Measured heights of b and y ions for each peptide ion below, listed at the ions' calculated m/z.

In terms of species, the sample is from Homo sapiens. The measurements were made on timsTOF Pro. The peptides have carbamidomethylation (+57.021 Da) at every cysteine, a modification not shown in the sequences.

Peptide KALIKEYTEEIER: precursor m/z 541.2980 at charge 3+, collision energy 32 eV
-----
417.246	86 "y(3)"
426.307	40 "b(4)"
470.225	81 "y(7)++"
546.288	100 "y(4)"
554.402	76 "b(5)"
598.793	70 "y(9)++"
655.335	49 "y(10)++"
675.331	91 "y(5)"
683.445	33 "b(6)"
747.396	29 "y(12)++"
776.378	41 "y(6)"
939.442	76 "y(7)"
1068.484	40 "y(8)"
1196.579	51 "y(9)"
-----

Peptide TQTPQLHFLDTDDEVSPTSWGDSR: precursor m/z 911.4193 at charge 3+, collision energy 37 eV
-----
230.114	7 "b(2)"
262.151	100 "y(2)"
434.199	24 "y(4)"
453.209	61 "y(8)++"
496.725	65 "y(9)++"
546.259	17 "y(10)++"
620.279	62 "y(5)"
707.311	59 "y(6)"
756.852	81 "b(13)++"
808.358	58 "y(7)"
821.373	56 "b(14)++"
870.907	35 "b(15)++"
905.411	67 "y(8)"
914.423	47 "b(16)++"
953.484	63 "b(8)"
992.443	38 "y(9)"
1032.451	8 "y(18)++"
1091.512	44 "y(10)"
1178.540	38 "b(21)++"
1181.595	55 "b(10)"
1201.548	98 "y(21)++"
1252.072	58 "y(22)++"
-----

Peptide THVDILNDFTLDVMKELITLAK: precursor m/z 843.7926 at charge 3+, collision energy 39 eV
-----
239.114	85 "b(2)"
338.182	70 "b(3)"
453.209	20 "b(4)"
566.293	82 "b(5)"
578.785	100 "b(10)++"
787.492	96 "y(7)"
793.420	58 "b(7)"
908.447	41 "b(8)"
993.006	89 "b(17)++"
1039.084	52 "y(18)++"
1046.628	53 "y(9)"
1096.598	32 "y(19)++"
1145.696	19 "y(10)"
1146.132	49 "y(20)++"
1192.133	92 "b(21)++"
-----

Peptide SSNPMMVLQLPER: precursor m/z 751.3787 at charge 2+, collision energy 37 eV
-----
386.167	76 "b(4)"
401.214	100 "y(3)"
514.298	55 "y(4)"
517.208	94 "b(5)"
642.357	32 "y(5)"
648.248	55 "b(6)"
747.316	47 "b(7)"
755.441	75 "y(6)"
854.509	78 "y(7)"
860.400	8 "b(8)"
985.550	88 "y(8)"
1116.590	65 "y(9)"
1213.643	49 "y(10)"
-----

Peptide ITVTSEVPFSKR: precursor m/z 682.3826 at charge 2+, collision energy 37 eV
-----
215.139	43 "b(2)"
303.214	19 "y(2)"
390.246	24 "y(3)"
415.255	22 "b(4)"
502.287	24 "b(5)"
537.314	21 "y(4)"
631.330	3 "b(6)"
634.367	100 "y(5)"
730.398	28 "b(7)"
733.436	72 "y(6)"
862.478	48 "y(7)"
949.510	52 "y(8)"
1050.558	50 "y(9)"
1061.551	16 "b(10)"
1149.626	45 "y(10)"
1250.674	17 "y(11)"
-----

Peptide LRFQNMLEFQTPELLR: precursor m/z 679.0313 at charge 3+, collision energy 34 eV
-----
545.319	100 "b(4)"
627.382	49 "y(5)"
659.362	45 "b(5)"
728.430	79 "y(6)"
790.403	44 "b(6)"
856.489	79 "y(7)"
1003.557	59 "y(8)"
1032.530	17 "b(8)"
1179.598	53 "b(9)"
1245.684	21 "y(10)"
-----

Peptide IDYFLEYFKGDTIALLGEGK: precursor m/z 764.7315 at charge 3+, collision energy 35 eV
-----
333.177	39 "y(3)"
390.198	92 "y(4)"
392.182	64 "b(3)"
503.282	98 "y(5)"
537.295	50 "y(11)++"
539.250	51 "b(4)"
601.343	57 "y(12)++"
616.366	33 "y(6)"
652.334	28 "b(5)"
687.404	44 "y(7)"
756.409	42 "y(14)++"
781.377	40 "b(6)"
800.488	17 "y(8)"
820.930	53 "y(15)++"
877.472	47 "y(16)++"
901.535	59 "y(9)"
944.440	41 "b(7)"
951.006	100 "y(17)++"
951.998	65 "b(16)++"
1016.562	15 "y(10)"
1032.538	51 "y(18)++"
1073.584	37 "y(11)"
1090.052	55 "y(19)++"
1201.679	40 "y(12)"
1348.747	43 "y(13)"
1391.652	46 "b(11)"
1492.699	44 "b(12)"
1511.810	21 "y(14)"
-----